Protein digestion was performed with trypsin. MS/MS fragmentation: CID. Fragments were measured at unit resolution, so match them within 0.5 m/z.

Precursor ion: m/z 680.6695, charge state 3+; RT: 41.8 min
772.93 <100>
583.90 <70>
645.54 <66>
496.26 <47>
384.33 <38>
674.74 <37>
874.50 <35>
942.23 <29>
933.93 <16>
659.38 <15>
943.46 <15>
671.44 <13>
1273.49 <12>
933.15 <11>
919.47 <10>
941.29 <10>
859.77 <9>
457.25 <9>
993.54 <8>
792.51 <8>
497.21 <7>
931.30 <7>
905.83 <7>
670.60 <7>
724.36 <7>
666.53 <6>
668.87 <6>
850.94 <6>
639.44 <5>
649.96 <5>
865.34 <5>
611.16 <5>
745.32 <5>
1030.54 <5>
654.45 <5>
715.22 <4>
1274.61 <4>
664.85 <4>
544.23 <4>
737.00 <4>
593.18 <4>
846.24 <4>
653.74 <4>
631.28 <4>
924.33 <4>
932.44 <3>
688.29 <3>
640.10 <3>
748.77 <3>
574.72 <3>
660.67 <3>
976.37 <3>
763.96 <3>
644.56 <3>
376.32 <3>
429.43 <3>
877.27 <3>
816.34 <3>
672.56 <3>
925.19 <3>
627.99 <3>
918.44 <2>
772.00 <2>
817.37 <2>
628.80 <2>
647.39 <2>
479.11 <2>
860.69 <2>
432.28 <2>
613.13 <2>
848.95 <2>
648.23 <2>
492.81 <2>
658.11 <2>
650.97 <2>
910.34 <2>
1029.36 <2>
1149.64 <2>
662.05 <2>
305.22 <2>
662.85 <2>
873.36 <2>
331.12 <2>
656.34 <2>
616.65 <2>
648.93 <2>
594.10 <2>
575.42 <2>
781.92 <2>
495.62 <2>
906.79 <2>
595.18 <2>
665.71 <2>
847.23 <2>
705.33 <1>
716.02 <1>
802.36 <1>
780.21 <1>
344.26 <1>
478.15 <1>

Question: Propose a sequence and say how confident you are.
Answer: (tmt)-GGISSGGEGVQDRDSSFR
Match confidence: firm
Alternatives: -

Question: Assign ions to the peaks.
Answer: 496.26: y4, 611.16: y5, 384.33: y6++, 583.90: y10++, 748.77: y14++, 792.51: y15++, 848.95: y16++, 457.25: b3, 544.23: b4, 631.28: b5, 688.29: b6, 745.32: b7, 874.50: b8, 931.30: b9, 1030.54: b10, 1273.49: b12, 772.93: b14++, 816.34: b15++, 859.77: b16++, 933.93: b17++, 865.34: y7-NH3, 674.74: prec-H2O+++, 497.21: y4 13C, 932.44: b9 13C, 1274.61: b12 13C

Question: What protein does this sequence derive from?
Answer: A-kinase anchor protein 8 (Akap8, Q9DBR0), residues 110 to 127.